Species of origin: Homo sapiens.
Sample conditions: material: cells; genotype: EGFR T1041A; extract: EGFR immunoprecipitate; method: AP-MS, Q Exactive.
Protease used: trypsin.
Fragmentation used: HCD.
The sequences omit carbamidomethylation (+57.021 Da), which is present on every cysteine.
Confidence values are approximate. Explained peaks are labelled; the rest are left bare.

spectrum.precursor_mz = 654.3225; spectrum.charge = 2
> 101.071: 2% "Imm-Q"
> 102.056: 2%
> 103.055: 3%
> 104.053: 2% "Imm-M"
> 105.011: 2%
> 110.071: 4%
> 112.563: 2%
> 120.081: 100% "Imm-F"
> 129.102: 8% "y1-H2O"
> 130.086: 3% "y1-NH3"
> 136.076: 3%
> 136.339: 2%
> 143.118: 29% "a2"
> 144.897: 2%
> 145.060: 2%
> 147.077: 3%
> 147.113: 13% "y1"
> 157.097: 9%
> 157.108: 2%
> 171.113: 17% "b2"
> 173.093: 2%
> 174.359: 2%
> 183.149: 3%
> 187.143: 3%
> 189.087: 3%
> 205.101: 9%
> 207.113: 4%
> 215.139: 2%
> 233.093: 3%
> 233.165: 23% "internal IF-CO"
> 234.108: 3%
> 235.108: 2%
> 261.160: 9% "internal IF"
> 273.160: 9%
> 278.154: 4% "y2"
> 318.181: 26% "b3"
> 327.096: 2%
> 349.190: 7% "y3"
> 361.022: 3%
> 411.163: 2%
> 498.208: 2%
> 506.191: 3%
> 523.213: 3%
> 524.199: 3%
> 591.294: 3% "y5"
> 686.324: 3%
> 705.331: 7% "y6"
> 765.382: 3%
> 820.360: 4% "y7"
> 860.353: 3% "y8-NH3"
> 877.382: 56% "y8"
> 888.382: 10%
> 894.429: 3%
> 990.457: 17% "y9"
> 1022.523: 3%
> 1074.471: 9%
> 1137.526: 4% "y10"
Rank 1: GIFLGN[Deamidated]NNQAMK
How sure: probable
Lower-ranked matches: GIFLGNN[Deamidated]NQAMK, unlikely
These differ only in where the modification sits.
Modifications: deamidation on N6
Chemical formula: C56H90N16O18S
Theoretical neutral mass: 1306.6340 Da
Mass error: -2.7 ppm
Protein's organism: Homo sapiens
Observed mass: 1306.630 Da
Order taken from the database: G1-I2, N8-Q9